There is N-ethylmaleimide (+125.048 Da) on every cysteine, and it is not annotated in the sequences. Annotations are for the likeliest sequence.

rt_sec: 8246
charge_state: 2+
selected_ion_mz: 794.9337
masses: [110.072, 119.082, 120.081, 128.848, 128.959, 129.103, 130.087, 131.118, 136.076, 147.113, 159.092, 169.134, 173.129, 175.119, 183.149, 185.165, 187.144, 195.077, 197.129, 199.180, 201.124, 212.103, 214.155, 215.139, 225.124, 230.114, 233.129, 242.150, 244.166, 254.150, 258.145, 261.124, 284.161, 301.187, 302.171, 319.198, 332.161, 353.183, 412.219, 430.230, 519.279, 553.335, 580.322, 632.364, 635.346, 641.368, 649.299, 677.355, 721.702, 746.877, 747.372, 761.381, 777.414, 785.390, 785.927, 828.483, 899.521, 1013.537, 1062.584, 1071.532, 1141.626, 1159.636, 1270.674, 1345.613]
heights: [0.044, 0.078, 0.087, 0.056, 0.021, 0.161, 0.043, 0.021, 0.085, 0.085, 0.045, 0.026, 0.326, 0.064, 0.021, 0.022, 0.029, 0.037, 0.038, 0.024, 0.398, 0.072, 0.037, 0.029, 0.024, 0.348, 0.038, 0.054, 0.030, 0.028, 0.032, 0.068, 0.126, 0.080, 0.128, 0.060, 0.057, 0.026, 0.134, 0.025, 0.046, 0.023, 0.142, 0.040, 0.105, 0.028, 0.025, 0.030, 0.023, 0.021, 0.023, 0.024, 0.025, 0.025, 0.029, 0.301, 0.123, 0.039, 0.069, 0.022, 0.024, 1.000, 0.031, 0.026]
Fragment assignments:
- y1, 147.113
- y5, 519.279
- y6, 632.364
- y8, 828.483
- y9, 899.521
- y10, 1062.584
- y11, 1159.636
- y11++, 580.322
- b2, 201.124
- b3, 302.171
- b4, 430.230
- b7, 761.381
- y1-H2O, 129.103
- y1-NH3, 130.087
- y2-H2O, 258.145
- y11-H2O, 1141.626
- y12-NH3, 1270.674
- y12-H2O++, 635.346
- b3-H2O, 284.161
- b4-H2O, 412.219
- a2, 173.129
- prec-H2O++, 785.927
- int(PV-CO), 169.134
- int(LT-CO), 187.144
- int(PV), 197.129
- int(TQ-H2O), 212.103
- int(LT), 215.139
- int(TQ), 230.114
- int(PY-CO), 233.129
- int(PY), 261.124
- int(PYA), 332.161
- int(PVLTAA), 553.335
- int(PYAPVL), 641.368
- immonium Y, 136.076
First choice: SLTQPYAPVLTAAEK [confident, 99%]
Mods: none
Elemental formula: C72H117N17O23
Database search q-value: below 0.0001
Protein: Gem-associated protein 5 (rig, Q86BY9)
Species: Drosophila melanogaster
Residues the ladder does not order: S1-L2, P8-V9, T11-E14

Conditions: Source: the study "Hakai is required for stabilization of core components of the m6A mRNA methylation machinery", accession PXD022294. The sample was obtained from Drosophila melanogaster. Conditions of this sample: strain: S2R+; material: cells; genotype: control knockdown (lacZ dsRNA). Protease: trypsin. How were the spectra acquired? On Q Exactive Plus, using HCD.